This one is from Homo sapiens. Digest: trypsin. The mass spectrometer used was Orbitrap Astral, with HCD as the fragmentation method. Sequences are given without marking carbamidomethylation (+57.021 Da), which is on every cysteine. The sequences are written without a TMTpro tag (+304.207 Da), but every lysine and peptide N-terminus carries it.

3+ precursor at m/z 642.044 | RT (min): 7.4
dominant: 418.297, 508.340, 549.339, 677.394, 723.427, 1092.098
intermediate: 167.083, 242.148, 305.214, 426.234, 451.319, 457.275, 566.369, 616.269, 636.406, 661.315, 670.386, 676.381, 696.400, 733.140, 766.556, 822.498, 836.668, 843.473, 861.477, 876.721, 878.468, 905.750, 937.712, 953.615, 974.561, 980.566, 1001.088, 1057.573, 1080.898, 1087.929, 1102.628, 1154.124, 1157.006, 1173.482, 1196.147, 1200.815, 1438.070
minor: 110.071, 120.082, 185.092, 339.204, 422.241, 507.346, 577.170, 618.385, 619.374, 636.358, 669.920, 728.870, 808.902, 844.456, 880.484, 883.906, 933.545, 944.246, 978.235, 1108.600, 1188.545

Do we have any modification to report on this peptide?
No, there is none to report.

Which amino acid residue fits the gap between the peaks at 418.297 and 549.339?
The step is 131.042; methionine (M) has residue mass 131.040 and matches it.

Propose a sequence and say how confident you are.
LMQPSLQVSQGK - very high, 99%

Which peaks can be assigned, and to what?
intact tag: 305.214
b1: 418.297
internal QPSL: 426.234
y1: 451.319
y2: 508.340
b2: 549.339
y3-H2O: 618.385
y3-NH3: 619.374
parent-NH3+++: 636.358
y3: 636.406
b3: 677.394
y4: 723.427
y5: 822.498
b5-H2O: 843.473
b5-NH3: 844.456
b5: 861.477
b6: 974.561
b7: 1102.628